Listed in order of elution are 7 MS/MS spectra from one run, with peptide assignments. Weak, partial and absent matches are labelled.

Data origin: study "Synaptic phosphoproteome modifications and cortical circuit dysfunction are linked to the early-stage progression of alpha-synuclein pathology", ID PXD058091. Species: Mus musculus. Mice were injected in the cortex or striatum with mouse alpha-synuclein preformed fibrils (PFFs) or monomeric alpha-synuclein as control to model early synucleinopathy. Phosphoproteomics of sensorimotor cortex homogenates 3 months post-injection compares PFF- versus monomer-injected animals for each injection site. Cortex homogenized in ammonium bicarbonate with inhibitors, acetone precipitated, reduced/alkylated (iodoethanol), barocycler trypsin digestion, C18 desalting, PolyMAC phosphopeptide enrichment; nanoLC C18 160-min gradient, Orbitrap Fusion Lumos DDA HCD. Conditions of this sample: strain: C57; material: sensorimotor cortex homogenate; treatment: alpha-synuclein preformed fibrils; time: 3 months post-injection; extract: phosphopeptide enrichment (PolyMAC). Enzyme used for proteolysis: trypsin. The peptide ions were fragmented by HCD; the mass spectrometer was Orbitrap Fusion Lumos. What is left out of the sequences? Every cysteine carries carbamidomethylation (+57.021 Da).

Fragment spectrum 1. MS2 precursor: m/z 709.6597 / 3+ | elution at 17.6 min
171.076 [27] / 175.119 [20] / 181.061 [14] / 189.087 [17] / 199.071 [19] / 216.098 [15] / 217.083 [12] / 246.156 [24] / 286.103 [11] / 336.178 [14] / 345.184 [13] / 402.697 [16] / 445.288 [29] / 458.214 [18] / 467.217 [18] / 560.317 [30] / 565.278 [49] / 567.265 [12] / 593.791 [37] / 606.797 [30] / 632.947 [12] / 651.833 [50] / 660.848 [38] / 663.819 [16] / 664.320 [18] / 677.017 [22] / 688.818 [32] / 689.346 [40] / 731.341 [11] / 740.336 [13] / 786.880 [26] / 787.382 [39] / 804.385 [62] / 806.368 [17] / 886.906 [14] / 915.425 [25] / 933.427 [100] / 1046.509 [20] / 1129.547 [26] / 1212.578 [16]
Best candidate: AADDKVAILT[+79.9663]DDEEEQKR via the M+1 peak (prob. 0.50); or AADDKVAILT[+79.9663]DEDEEQKR via the M+1 peak (prob. 0.05)
Ions assigned, taking the likeliest candidate: 175.12 is y1+ | 336.18 is b7++ | 345.18 is y5++ | 458.21 is y7-H2O++ | 467.22 is y7++ | 560.32 is y4+ | 689.35 is y5+ | 915.43 is y7-H2O+ | 933.43 is y7+

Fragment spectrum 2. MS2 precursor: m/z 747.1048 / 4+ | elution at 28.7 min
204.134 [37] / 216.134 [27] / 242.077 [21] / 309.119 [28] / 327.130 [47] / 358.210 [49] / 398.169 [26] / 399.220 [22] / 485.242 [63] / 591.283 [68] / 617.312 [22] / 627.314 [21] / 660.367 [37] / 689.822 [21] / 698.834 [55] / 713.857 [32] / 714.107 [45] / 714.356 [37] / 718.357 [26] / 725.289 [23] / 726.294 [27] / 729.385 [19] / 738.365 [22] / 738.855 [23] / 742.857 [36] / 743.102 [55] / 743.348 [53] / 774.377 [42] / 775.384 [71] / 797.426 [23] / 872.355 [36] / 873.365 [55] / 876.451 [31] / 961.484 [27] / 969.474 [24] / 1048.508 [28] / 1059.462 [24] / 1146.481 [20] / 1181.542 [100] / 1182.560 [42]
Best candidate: QSQAQSKPT[+79.9663]TPEKAELPN[+0.9840]GDHAQSGLGK (prob. 0.60)
Ions assigned: 204.13 is y2+ | 327.13 is b3-NH3+ | 398.17 is b4-NH3+ | 399.22 is y8++ | 485.24 is y10++ | 591.28 is y12++ | 660.37 is y7+ | 738.86 is y15-H2O++ | 742.86 is parent-NH3++++ | 743.10 is parent-NH3++++ isotope | 743.35 is y21+++ | 797.43 is y8+ | 969.47 is y10+ | 1181.54 is y12+

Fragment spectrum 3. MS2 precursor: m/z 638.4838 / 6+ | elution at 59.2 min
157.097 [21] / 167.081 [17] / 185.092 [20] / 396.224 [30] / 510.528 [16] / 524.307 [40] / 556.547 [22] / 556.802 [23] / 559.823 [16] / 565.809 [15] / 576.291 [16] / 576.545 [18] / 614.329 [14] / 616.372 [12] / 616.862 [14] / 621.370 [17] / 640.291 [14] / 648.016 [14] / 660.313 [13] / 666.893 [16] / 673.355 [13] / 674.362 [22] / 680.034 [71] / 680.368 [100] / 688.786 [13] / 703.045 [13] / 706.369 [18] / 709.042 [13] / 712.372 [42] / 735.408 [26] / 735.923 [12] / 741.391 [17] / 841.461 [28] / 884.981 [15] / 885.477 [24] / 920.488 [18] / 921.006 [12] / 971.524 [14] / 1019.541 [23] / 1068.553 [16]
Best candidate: IAKT[+79.9663]PS[+79.9663]PPEEPSPLPSPTASPN[+0.9840]HTLAPASPAPVRPR (prob. 0.90)
Monoisotopic mass: 3824.8540 Da
Bond coverage: 11 of 35
Ions assigned: 524.31 is y10++ | 559.82 is y11++ | 616.37 is y12++ | 660.31 is b6-H3PO4+ | 666.89 is y13++ | 680.03 is y20+++ | 680.37 is y20+++ isotope | 688.79 is b12-H2O++ | 709.04 is y21+++ | 735.41 is y14++ | 741.39 is y22+++ | 841.46 is y16++ | 884.98 is y17++ | 885.48 is y17++ isotope | 920.49 is y18++ | 1019.54 is y20++

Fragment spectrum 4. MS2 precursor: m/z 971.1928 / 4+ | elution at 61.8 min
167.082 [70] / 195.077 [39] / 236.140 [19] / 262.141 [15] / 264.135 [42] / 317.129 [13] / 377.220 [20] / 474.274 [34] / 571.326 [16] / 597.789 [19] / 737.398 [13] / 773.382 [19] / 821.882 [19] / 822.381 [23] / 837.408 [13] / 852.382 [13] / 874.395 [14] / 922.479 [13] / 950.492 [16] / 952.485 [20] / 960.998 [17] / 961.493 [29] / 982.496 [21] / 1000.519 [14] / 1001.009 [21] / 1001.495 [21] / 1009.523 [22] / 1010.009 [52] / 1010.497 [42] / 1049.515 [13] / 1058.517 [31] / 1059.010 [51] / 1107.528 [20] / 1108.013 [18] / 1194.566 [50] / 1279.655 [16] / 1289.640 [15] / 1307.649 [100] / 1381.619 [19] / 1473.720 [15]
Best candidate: VKEVHDELEDLPS[+79.9663]PPPPLS[+79.9663]PPPTTS[+79.9663]PHKQTEDK (prob. 0.70); or VKEVHDELEDLPS[+79.9663]PPPPLS[+79.9663]PPPTT[+79.9663]SPHKQTEDK (prob. 0.10); or VKEVHDELEDLPS[+79.9663]PPPPLS[+79.9663]PPPT[+79.9663]TSPHKQTEDK (prob. 0.05)
Species: Mus musculus
Ions assigned, taking the likeliest candidate: 262.14 is y2+ | 597.79 is b10++ | 821.88 is y14++ | 822.38 is y14++ isotope | 837.41 is b7+ | 874.40 is b15-H2O++ | 950.49 is b8+ | 982.50 is y8+ | 1058.52 is y19-H3PO4++ | 1059.01 is y19-H3PO4++ isotope | 1194.57 is b10+ | 1279.66 is a11+ | 1289.64 is b11-H2O+ | 1307.65 is b11+ | 1473.72 is b13-H3PO4+

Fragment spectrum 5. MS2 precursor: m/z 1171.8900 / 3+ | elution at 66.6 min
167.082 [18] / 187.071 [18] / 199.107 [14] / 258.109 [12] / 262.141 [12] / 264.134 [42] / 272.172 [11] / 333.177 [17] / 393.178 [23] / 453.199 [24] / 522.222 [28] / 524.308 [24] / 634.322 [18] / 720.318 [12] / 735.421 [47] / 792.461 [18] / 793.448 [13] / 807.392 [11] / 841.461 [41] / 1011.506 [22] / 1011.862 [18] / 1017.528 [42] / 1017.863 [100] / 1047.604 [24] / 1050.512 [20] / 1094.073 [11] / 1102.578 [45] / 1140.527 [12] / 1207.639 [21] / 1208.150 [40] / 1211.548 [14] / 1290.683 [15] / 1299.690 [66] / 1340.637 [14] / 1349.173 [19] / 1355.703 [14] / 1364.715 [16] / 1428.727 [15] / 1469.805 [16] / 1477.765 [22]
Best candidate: TPSPPEEPSPLPSPT[+79.9663]AS[+79.9663]PN[+0.9840]HTLAPASPAPVRPR (prob. 0.55)
Ions assigned: 199.11 is b2+ | 272.17 is y2+ | 453.20 is PPEE internal | 524.31 is y10++ | 720.32 is b7-H2O+ | 735.42 is y14++ | 841.46 is y16++ | 1047.60 is y10+ | 1050.51 is y20-H3PO4++

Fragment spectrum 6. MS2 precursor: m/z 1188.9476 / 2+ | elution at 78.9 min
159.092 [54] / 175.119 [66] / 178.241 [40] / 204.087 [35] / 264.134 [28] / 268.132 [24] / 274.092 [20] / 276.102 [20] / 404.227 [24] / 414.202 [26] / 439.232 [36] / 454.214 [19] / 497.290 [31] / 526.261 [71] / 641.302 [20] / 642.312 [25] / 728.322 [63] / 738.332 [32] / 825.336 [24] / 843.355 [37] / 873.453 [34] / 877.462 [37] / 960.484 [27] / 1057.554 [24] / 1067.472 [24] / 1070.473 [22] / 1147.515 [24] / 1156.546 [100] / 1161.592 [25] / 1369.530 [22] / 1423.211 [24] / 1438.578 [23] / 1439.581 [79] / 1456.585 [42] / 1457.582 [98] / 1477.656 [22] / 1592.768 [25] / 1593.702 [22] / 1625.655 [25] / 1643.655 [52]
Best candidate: SGMSSWWSS[+79.9663]DDNLDSDSTYR via the M+1 peak (prob. 0.75); or SGMSSWWS[+79.9663]SDDNLDSDSTYR via the M+1 peak (prob. 0.10)
Species: Mus musculus
Ions assigned, taking the likeliest candidate: 159.09 is imm W | 175.12 is y1+ | 276.10 is b3+ | 439.23 is y3+ | 526.26 is y4+ | 728.32 is y6+ | 825.34 is y7-H2O+ | 843.36 is y7+ | 1070.47 is y9+ | 1369.53 is y12-H3PO4+ | 1456.59 is y13-H3PO4+ | 1457.58 is y13-H3PO4+ isotope

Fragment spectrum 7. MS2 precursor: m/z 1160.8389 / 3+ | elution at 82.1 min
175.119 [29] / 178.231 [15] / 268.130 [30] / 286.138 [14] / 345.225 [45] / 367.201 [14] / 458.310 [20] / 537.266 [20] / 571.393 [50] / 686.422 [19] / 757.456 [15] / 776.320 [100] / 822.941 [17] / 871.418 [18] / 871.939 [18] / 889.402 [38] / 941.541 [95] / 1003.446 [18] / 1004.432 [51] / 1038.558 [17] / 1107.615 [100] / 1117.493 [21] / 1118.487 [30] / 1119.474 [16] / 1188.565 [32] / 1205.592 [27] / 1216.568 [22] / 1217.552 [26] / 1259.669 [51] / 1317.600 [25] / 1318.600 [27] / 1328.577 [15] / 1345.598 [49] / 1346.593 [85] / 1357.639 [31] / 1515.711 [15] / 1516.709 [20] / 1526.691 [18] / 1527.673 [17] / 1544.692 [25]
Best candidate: RDTSSNDINGGVEPT[+79.9663]PSTVST[+79.9663]PS[+79.9663]PSADLLGLR (prob. 0.20); or RDTSSNDINGGVEPTPSTVS[+79.9663]T[+79.9663]PS[+79.9663]PSADLLGLR (prob. 0.15); or RDTSSNDINGGVEPT[+79.9663]PSTVS[+79.9663]TPS[+79.9663]PSADLLGLR (prob. 0.10); or RDTSSNDINGGVEPTPS[+79.9663]TVST[+79.9663]PS[+79.9663]PSADLLGLR (prob. 0.10)
Ions assigned, taking the likeliest candidate: 175.12 is y1+ | 268.13 is GVE-H2O internal | 286.14 is GVE internal | 345.23 is y3+ | 458.31 is y4+ | 571.39 is y5+ | 686.42 is y6+ | 757.46 is y7+ | 776.32 is b7+ | 889.40 is b8+ | 941.54 is y9+ | 1003.45 is b9+ | 1004.43 is b19++ | 1107.62 is y11-H3PO4+ | 1117.49 is b11+ | 1188.57 is y11-NH3+ | 1205.59 is y11+ | 1216.57 is b12+ | 1317.60 is a13+ | 1318.60 is a13+ isotope | 1328.58 is b13-NH3+ | 1345.60 is b13+